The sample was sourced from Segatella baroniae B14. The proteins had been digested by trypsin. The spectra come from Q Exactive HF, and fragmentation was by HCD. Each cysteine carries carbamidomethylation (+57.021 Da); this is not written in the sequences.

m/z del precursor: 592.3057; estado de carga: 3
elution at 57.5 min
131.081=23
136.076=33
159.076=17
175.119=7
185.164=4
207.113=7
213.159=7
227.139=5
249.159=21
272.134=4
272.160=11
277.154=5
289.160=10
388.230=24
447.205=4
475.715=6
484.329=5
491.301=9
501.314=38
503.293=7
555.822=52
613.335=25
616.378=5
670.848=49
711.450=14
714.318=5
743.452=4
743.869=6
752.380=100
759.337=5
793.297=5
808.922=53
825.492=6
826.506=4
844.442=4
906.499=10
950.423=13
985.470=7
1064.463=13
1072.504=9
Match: SALYDDERNPLIVGGR (99%)
Elemental formula: C76H123N23O26 | Calculated mass: 1773.9010 Da | Precursor error: -3.2 ppm | Species: Segatella baroniae | Observed mass: 1773.895 Da | Order taken from the database: P10-L11
Matched peaks: 752.380 = y13++ | 808.922 = y14++ | 555.822 = y10++ | 670.848 = y12++ | 501.314 = y5 | 136.076 = imm. Y | 613.335 = y11++ | 388.230 = y4 | 131.081 = a2 | 249.159 = internal-LY-CO | 159.076 = b2 | 711.450 = y7 | 950.423 = b8 | 1064.463 = b9 | 272.160 = b3 | 289.160 = y3 | 491.301 = y9++ | 175.119 = y1 | 213.159 = internal-IV | 825.492 = y8 | 475.715 = b8++ | 277.154 = internal-LY | 844.442 = y15++ | 185.164 = internal-IV-CO | 272.134 = y3-NH3